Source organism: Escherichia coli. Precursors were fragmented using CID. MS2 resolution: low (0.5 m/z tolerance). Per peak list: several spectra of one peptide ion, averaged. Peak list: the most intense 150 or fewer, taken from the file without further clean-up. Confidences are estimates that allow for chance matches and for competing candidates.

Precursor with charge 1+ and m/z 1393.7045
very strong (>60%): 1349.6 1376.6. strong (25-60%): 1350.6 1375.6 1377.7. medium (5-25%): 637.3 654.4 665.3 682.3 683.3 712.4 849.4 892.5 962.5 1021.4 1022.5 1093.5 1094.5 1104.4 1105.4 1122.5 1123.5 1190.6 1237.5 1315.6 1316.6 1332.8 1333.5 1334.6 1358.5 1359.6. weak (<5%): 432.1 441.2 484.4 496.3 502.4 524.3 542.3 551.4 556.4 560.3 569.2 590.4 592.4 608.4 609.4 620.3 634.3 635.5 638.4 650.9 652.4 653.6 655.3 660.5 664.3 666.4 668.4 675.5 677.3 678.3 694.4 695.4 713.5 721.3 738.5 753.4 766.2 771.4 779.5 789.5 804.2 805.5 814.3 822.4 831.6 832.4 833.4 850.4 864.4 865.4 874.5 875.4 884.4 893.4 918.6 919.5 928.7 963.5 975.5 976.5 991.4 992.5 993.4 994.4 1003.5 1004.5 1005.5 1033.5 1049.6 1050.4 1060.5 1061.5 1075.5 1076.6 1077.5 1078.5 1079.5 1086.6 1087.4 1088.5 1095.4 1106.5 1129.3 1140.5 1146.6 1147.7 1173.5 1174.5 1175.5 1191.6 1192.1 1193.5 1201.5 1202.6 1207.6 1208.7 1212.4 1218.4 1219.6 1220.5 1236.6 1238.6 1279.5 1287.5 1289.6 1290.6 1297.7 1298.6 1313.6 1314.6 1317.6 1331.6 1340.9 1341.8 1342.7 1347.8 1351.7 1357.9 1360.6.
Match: WNMLHPLETPR
Estimated confidence: high, 99%
Chemical formula: C63H96N18O16S | Calculated mass: 1392.6972 Da | Share of listed intensity explained: 32% | Cleavages seen: 4 of 10 | Protein match: Pyruvate dehydrogenase E1 component (aceE, P0AFG8) | Protein positions: 775-785 | Residues the ladder does not order: W1-N2, M3-H5, P6-E8, P10-R11
Peak assignments:
  682.3 b5
  683.3 b5 13C
  712.4 y6
  713.5 y6 13C
  1021.4 b8
  1022.5 b8 13C
  1093.5 y9
  1094.5 y9 13C
  1104.4 b9-H2O
  1105.4 b9-H2O 13C
  1122.5 b9
  1123.5 b9 13C
  1201.5 b10-H2O
  1202.6 b10-H2O 13C
  1375.6 prec-H2O
  1376.6 prec-NH3